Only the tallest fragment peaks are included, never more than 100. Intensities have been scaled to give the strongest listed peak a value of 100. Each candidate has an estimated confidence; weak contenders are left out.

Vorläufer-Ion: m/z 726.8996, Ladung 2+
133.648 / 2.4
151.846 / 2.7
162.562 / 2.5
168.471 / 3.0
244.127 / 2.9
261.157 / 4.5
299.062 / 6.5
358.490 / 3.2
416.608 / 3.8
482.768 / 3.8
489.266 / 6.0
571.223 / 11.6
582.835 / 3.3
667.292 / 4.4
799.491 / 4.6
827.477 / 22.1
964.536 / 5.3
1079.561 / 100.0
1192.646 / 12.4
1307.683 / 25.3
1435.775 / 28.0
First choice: RNVATIATHDLNK [0.90]
Modified residues: none
Elemental formula: C61H105N21O20
Theoretical neutral mass: 1451.7845 Da
Mass error: +0.1 ppm
Backbone bonds with an ion: 4 of 12
Protein match: Leucine-rich repeat-containing protein 47-like (LOC113495731, A0A7E5VQ37)
Residues: 335-347
Measured neutral mass: 1451.785 Da
Ions assigned:
y2-NH3 244.127
y2 261.157
b9++ 482.768
y4 489.266
b8 827.477
b9 964.536
b10 1079.561
b11 1192.646

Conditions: Species listed for the study: Spodoptera frugiperda and Trichoplusia ni. Recorded for this sample: strain: High Five; material: cells; extract: tryptic peptides, high pH reversed-phase prefractionated; method: MaxQuant Andromeda peak list, HCD FTMS. Proteolytic enzyme: trypsin. Fragments with a clear isotope pattern were recalculated as singly charged ions.